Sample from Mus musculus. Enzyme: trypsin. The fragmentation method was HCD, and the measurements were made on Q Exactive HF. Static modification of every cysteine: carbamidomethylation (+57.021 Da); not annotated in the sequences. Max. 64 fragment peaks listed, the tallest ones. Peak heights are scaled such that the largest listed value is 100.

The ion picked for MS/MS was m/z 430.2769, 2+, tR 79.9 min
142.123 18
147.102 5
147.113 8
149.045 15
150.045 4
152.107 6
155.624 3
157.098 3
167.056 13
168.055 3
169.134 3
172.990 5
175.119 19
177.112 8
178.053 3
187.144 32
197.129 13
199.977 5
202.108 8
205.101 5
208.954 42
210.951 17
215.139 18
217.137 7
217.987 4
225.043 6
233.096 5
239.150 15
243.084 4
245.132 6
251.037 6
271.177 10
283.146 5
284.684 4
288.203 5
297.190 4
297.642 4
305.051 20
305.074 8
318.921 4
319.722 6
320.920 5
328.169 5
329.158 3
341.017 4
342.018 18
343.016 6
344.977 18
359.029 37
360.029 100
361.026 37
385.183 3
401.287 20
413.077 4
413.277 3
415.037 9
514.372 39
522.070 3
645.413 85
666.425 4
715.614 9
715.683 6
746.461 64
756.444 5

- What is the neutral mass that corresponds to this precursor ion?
  858.539 Da [(m/z − 1.00728) × 2].

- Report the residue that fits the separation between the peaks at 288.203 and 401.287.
  The separation is 113.084, consistent with leucine or isoleucine (L/I) at residue mass 113.084.

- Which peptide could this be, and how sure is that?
  #1 ITMIILR | very high, 99%

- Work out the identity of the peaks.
  y1 (175.119), a2 (187.144), b2-H2O (197.129), b2 (215.139), y2-NH3 (271.177), y2 (288.203), b3-H2O (328.169), y3 (401.287), y4 (514.372), y5 (645.413), y6 (746.461)

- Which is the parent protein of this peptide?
  Extracellular matrix protein 2 (Ecm2, Q5FW85), residues 482 to 488.

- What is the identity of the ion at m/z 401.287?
  For m/z 401.287, the assignment is y3: the last 3 residues (ILR), charge 1+.